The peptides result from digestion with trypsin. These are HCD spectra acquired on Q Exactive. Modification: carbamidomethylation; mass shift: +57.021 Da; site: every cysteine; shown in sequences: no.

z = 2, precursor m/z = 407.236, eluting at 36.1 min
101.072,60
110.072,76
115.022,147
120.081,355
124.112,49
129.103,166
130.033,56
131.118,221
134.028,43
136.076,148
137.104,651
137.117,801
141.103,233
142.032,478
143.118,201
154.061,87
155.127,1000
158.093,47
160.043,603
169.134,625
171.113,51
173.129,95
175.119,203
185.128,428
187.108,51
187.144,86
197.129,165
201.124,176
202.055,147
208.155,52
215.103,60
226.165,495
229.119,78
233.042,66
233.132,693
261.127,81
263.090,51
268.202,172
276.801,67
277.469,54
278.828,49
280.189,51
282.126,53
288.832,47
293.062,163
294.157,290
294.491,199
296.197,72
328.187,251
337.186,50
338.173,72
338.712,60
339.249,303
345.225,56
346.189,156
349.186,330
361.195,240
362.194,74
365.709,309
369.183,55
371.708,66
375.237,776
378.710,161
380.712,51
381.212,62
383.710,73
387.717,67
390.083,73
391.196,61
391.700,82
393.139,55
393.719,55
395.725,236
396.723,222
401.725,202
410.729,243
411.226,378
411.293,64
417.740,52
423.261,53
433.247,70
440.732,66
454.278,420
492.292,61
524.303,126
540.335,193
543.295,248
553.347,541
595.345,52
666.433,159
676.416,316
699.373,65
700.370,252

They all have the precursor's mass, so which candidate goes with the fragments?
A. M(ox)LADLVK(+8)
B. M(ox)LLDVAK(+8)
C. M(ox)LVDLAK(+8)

C

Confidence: 99%
Peak identities: 137.117 = y1-H2O+ | 155.127 = y1+ | 197.129 = b2-CH4SO+ | 208.155 = y2-H2O+ | 226.165 = y2+ | 233.132 = a2+ | 261.127 = b2+ | 296.197 = b3-CH4SO+ | 328.187 = internal LVD | 339.249 = y3+ | 375.237 = parent-CH4SO++ | 411.226 = b4-CH4SO+ | 454.278 = y4+ | 553.347 = y5+ | 595.345 = b6-CH4SO+ | 666.433 = y6+